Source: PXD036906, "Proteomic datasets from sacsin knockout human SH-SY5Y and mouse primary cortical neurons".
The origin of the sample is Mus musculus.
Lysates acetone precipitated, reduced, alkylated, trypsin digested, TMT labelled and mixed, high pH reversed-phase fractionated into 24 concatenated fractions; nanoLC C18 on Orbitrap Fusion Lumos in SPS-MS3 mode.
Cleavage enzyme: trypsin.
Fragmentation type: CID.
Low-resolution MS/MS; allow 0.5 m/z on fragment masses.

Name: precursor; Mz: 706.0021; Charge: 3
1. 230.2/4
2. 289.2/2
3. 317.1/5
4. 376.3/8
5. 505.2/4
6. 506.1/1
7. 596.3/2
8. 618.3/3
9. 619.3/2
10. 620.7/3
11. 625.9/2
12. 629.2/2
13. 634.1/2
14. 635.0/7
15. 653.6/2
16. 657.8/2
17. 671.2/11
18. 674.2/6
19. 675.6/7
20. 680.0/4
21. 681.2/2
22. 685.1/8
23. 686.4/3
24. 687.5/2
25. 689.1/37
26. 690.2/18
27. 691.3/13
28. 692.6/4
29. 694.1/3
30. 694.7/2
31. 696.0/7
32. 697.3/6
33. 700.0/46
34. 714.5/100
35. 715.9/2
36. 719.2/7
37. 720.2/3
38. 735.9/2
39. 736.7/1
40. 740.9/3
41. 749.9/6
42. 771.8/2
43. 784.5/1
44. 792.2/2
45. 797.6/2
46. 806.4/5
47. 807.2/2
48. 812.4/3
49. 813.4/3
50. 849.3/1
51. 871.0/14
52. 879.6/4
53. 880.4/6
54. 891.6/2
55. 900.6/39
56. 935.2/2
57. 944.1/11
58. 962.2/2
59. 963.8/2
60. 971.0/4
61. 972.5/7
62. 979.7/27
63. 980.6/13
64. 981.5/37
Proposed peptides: {"(+229.16)-SPC(+57.02)DSGYSYETIEK(+229.16) + a sodium ion in place of a proton (+21.982 Da) (site open)": "90%"}
Source protein: Microtubule-associated protein 1B (Map1b, P14873)
Matched peaks: b1 at 317.1; y1 at 376.3; y2 at 505.2; y2+i at 506.1; y3 at 618.3; y3+i at 619.3; b4-H2O or y9^2 at 671.2; b4 at 689.1; b4+i at 690.2; prec-H2O^3 at 700.0; y10^2 at 714.5; y4 at 719.2; y4+i at 720.2; b11^2 at 749.9; b12^2 at 806.4; b13^2 at 871.0; y13^2 at 900.6